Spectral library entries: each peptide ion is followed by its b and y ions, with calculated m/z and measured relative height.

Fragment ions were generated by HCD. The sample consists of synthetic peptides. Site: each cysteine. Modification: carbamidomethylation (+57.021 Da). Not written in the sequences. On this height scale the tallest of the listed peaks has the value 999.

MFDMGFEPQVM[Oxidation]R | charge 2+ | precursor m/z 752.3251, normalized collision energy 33
394.143|999 b3
646.334|787 y5
979.467|477 y8
175.119|270 y1
775.377|258 y6
1225.534|258 y10
279.116|225 b2
1110.507|182 y9
922.445|169 y7
322.154|83 y2
582.205|49 b5
421.223|40 y3
1372.602|28 y11
549.281|24 y4

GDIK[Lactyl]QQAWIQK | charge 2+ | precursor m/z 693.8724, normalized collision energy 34
147.113|999 y1
901.489|944 y7
275.171|825 y2
574.335|725 y4
388.255|713 y3
645.372|685 y5
773.430|669 y6
1101.605|591 y8
286.140|447 b3
173.056|378 b2
486.256|267 b4

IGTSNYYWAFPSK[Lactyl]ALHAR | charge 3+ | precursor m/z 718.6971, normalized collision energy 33
951.537|999 y8
476.272|361 y8++
1098.605|259 y9
1169.643|195 y10
854.484|153 y7
567.336|148 y5
549.806|118 y9++
1355.722|102 y11
383.215|92 y3
175.119|90 y1
496.299|76 y4
767.452|75 y6
246.156|64 y2
1056.479|56 b9
171.113|52 b2
585.325|38 y10++
1518.785|37 y12
799.362|34 b7
678.365|31 y11++
427.746|28 y7++
272.160|24 b3
384.230|23 y6++
636.299|20 b6
473.235|15 b5
1021.000|14 y17++
985.441|14 b8
359.193|13 b4
759.896|11 y12++
841.428|10 y13++
192.111|8 y3++

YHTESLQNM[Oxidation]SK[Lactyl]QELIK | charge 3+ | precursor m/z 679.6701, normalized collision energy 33
301.130|999 b2
917.530|647 y7
147.113|632 y1
260.197|371 y2
830.498|371 y6
859.394|293 b7
618.252|292 b5
630.382|279 y5
731.336|270 b6
502.324|222 y4
402.177|206 b3
373.281|203 y3
1178.609|154 y9
973.437|147 b8
531.220|121 b4
487.222|92 b8++
1207.505|91 b10
560.740|61 b9++
415.753|43 y6++
889.407|39 b14++
937.470|35 y15++

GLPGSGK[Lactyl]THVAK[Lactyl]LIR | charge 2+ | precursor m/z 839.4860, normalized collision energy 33
754.433|999 y13++
1009.615|148 y8
908.568|146 y7
672.440|123 y5
175.119|79 y1
771.509|73 y6
1410.806|72 y12
1507.859|68 y13
705.907|67 y12++
677.396|66 y11++
1266.753|60 y10
633.880|41 y10++
1353.785|33 y11
601.403|32 y4
907.463|24 b9
401.287|22 y3
1209.731|19 y9
810.975|19 y14++
288.203|16 y2
1006.532|13 b10
1077.569|9 b11
412.219|8 b5
454.787|7 y7++
171.113|7 b2

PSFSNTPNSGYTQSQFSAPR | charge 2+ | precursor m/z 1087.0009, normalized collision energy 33
1539.719|999 y14
1021.506|208 y9
1241.591|202 y11
1328.623|153 y12
272.172|151 y2
792.400|145 y7
185.092|122 b2
1640.766|107 y15
430.241|107 y4
920.458|100 y8
634.283|98 b6
1184.569|94 y10
1442.666|93 y13
577.309|92 y5
343.209|82 y3
419.193|75 b4
332.160|72 b3
533.235|67 b5
770.363|53 y14++
175.119|51 y1
1754.809|50 y16
705.368|48 y6
1841.841|46 y17
845.379|10 b8

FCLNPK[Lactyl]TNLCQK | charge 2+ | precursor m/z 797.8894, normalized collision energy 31
147.113|999 y1
275.171|316 y2
1174.589|291 y9
548.286|94 y4
1320.608|74 b10
530.776|62 y8++
1047.493|58 b8
1447.703|43 y11
1160.577|27 b9
524.250|25 b8++
963.493|25 y7

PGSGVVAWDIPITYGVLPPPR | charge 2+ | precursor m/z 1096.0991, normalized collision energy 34
1209.699|999 y11
398.203|496 b5
466.277|447 y4
1322.783|429 y12
1437.810|369 y13
299.135|290 b4
1623.889|271 y14
869.415|246 b9
568.309|231 b7
1694.927|230 y15
175.119|227 y1
497.272|206 b6
1793.995|125 y16
272.172|115 y2
242.114|101 b3
982.499|69 b10
155.081|69 b2
999.562|68 y9
579.361|58 y5
735.451|56 y7

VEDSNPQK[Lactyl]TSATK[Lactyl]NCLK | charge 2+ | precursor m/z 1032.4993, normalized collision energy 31
545.220|999 b5
229.118|981 b2
344.145|964 b3
970.448|500 b8
431.177|385 b4
147.113|353 y1
770.332|293 b7
260.197|267 y2
642.273|189 b6
1071.495|161 b9
993.503|65 y8
1530.728|32 b13
1158.527|27 b10
1229.564|20 b11
906.471|18 y7
822.889|15 b14++